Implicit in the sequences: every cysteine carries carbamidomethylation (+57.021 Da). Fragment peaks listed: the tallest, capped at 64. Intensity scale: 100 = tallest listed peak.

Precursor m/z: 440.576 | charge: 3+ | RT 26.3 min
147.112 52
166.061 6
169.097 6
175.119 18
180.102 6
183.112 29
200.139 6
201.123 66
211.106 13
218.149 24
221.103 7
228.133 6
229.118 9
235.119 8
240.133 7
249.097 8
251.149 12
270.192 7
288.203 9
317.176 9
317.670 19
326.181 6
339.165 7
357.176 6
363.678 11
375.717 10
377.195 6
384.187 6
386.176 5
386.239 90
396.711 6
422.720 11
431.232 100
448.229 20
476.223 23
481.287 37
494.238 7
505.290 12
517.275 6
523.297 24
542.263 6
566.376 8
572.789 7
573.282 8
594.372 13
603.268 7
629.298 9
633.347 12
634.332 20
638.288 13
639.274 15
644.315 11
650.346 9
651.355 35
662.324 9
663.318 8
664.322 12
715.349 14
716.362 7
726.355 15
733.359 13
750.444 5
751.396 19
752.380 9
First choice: RLPNLPSHSGNK 0.99
Mods: none | Calculated mass: 1318.7106 Da | Bond coverage: 6 of 11 | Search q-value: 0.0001 | Source protein: Zinc finger protein 638 isoform X7 (Znf638, A0A9J7H4C5) | Species: Cricetulus griseus
Fragment annotation:
mz,ion
147.112,y1+
481.287,b4+
175.119,b3-H2O++
726.355,y7+
594.372,b5+
363.678,y7++
629.298,y6+
566.376,a5+
270.192,b2+
542.263,y5+

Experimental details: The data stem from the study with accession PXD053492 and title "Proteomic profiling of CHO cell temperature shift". Sample: Cricetulus griseus. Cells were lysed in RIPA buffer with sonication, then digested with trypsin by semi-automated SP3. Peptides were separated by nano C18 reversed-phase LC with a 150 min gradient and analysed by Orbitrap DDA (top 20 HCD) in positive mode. The sample: strain: CHO-K1 (monoclonal antibody producing); material: cells; medium: SFM-II; treatment: temperature shift to 31 °C. The sample was digested using trypsin. Run on Orbitrap Eclipse, fragmented with HCD.